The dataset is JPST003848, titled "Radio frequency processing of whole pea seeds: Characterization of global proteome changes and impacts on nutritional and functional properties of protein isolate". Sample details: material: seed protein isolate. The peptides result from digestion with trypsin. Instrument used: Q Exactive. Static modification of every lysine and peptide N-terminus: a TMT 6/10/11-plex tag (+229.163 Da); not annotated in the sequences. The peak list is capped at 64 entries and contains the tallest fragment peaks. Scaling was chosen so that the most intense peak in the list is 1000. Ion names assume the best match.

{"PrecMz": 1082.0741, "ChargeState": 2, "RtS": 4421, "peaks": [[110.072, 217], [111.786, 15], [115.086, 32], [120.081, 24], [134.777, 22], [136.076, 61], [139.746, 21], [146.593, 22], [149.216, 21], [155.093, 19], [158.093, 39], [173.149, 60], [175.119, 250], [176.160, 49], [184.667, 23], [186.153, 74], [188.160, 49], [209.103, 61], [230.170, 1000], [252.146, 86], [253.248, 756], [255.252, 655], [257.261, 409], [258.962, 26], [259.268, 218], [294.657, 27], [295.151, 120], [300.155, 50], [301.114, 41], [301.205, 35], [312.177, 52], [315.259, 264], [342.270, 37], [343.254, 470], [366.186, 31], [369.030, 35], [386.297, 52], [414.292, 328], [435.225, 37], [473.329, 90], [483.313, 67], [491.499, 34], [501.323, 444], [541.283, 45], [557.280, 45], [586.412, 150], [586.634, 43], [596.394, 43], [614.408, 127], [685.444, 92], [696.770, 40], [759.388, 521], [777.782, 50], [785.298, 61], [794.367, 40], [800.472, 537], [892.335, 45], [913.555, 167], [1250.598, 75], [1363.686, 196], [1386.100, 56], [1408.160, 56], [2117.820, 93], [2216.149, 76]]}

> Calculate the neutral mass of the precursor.
Subtract 1.00728 from the m/z and multiply the result by 2: 2162.134 Da.

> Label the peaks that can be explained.
y1 at 175.119 | y2 at 312.177 | y5 at 541.283 | y7 at 759.388 | y11 at 1250.598 | y12 at 1363.686 | b1 at 343.254 | b2 at 414.292 | b3 at 501.323 | b4 at 614.408 | b5 at 685.444 | b6 at 800.472 | b7 at 913.555 | y1-NH3 at 158.093 | y2-NH3 at 295.151 | y3-NH3 at 366.186 | b3-H2O at 483.313 | b4-H2O at 596.394 | a1 at 315.259 | a2 at 386.297 | a3 at 473.329 | a4 at 586.412 | int AH at 209.103 | int LAD at 300.155 | int NDA at 301.114 | immonium H at 110.072 | immonium F at 120.081 | immonium Y at 136.076 | cleaved tag at 230.170

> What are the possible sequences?
  LASLADLYVNDAFGTAHR (very strong)

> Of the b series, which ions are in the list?
b1, b2, b3, b4, b5, b6 and b7.

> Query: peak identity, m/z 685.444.
Ion b5 is the peak at m/z 685.444: the first 5 residues (LASLA), charge 1+.

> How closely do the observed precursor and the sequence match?
Theoretical m/z = 1082.0734, thus error = +0.6 ppm.

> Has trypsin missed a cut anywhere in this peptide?
Count: 0.